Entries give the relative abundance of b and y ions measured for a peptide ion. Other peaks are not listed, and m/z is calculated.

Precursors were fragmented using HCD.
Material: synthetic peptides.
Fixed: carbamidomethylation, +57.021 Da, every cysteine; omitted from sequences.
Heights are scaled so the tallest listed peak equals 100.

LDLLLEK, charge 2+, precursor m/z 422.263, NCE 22
147.113;7(y1) 229.118;54(b2) 276.155;8(y2) 308.207;3(y5^2+) 342.202;15(b3) 365.721;1(y6^2+) 389.239;24(y3) 455.286;5(b4)
502.324;29(y4) 568.370;1(b5) 615.408;100(y5) 697.413;1(b6) 730.435;90(y6)

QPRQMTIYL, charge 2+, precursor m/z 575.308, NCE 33
132.102;30(y1) 295.165;96(y2) 509.761;7(b8^2+) 510.278;9(b4) 641.319;6(b5) 742.366;75(b6) 855.451;100(b7) 1018.514;24(b8)
1021.550;25(y8)

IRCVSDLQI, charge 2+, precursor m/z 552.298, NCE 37
132.102;14(y1) 260.160;3(y2) 270.192;4(b2) 366.179;3(b6^2+) 430.223;4(b3) 529.292;5(b4) 616.324;3(b5) 731.350;100(b6)
844.435;17(b7) 972.493;7(b8)

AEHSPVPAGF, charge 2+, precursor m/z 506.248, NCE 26
166.086;36(y1) 201.087;1(b2) 223.108;47(y2) 294.145;6(y3) 338.146;7(b3) 359.680;13(b7^2+) 391.198;100(y4) 395.198;11(b8^2+)
423.709;16(b9^2+) 425.178;25(b4) 522.231;4(b5) 621.299;100(b6) 674.351;1(y7) 718.352;3(b7) 789.389;41(b8) 846.410;31(b9)

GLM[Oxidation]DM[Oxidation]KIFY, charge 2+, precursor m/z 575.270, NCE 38
171.113;38(b2) 182.081;100(y1) 318.148;9(b3) 329.150;56(y2) 354.656;3(b6^2+) 433.175;10(b4) 570.329;7(y4) 580.211;17(b5)
708.305;15(b6) 717.364;3(y5) 821.390;19(b7) 832.391;3(y6) 979.426;3(y7)

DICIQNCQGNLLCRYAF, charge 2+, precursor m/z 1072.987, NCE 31
166.086;2(y1) 229.118;13(b2) 237.123;1(y2) 389.149;100(b3) 502.233;18(b4) 556.288;28(y4) 557.279;6(y9^2+) 630.292;6(b5)
716.318;52(y5) 744.334;8(b6) 829.403;38(y6) 873.398;2(b14^2+) 904.365;8(b7) 942.487;19(y7) 958.932;2(y15^2+) 1056.530;10(y8)
1089.445;2(b9) 1113.551;35(y9) 1241.609;17(y10) 1316.572;6(b11) 1401.640;21(y11) 1515.683;25(y12) 1643.742;13(y13) 1756.826;2(y14)

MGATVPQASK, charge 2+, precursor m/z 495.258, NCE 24
147.113;3(y1) 189.069;28(b2) 234.145;4(y2) 260.106;25(b3) 265.650;1(y5^2+) 305.182;4(y3) 361.154;9(b4) 365.708;1(y7^2+)
401.227;4(y8^2+) 433.241;3(y4) 460.222;12(b5) 530.293;100(y5) 629.362;26(y6) 730.409;39(y7) 801.446;25(y8) 858.468;68(y9)

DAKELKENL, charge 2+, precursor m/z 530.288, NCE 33
132.102;33(y1) 187.071;28(b2) 246.145;21(y2) 315.166;16(b3) 375.187;8(y3) 407.719;17(b7^2+) 437.256;100(y7^2+) 444.209;49(b4)
464.740;33(b8^2+) 472.774;94(y8^2+) 503.282;39(y4) 557.293;45(b5) 616.366;34(y5) 685.388;10(b6) 745.409;64(y6) 814.430;18(b7)
873.504;20(y7) 928.473;7(b8)

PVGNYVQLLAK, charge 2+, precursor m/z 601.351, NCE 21
147.113;14(y1) 197.128;69(b2) 218.150;17(y2) 254.150;13(b3) 331.234;9(y3) 368.193;12(b4) 531.256;11(b5) 552.824;6(y10^2+)
572.377;12(y5) 630.325;11(b6) 671.445;17(y6) 834.508;17(y7) 871.467;9(b8) 984.551;12(b9) 1005.573;100(y9)